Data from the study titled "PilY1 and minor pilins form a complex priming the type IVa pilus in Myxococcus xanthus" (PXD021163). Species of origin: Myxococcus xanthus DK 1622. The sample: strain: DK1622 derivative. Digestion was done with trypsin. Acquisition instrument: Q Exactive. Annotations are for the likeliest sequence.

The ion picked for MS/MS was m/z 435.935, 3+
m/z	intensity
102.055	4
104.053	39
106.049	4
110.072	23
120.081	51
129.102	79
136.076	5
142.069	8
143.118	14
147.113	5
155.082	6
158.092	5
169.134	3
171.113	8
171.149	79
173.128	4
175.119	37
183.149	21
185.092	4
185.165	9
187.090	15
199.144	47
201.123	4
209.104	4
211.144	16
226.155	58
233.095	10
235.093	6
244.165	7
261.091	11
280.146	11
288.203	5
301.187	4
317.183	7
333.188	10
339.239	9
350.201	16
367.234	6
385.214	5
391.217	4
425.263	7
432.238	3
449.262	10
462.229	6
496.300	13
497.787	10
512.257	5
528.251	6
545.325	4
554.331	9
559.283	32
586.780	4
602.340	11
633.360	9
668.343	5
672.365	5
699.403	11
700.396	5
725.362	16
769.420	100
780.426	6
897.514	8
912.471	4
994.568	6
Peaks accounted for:
y1 175.12
y3 333.19
y4 462.23
y5 559.28
y5^2+ 280.15
y6 672.37
y7 769.42
y7^2+ 385.21
y8 897.51
y8^2+ 449.26
y9 994.57
y9^2+ 497.79
y10^2+ 554.33
b2 199.14
y1-NH3 158.09
y10-H2O^2+ 545.33
a2 171.15
int(LP-CO) 183.15
int(LP) 211.14
int(PK) 226.16
int(LPK) 339.24
imm E 102.06
Possible identities:
* VVLPKPLPESAR 99%
Modifications: none | Elemental formula: C60H104N16O16 | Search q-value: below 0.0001 | Protein match: Transglutaminase-like superfamily domain protein (MXAN_5953, Q1CZT3) | Residues: 288-299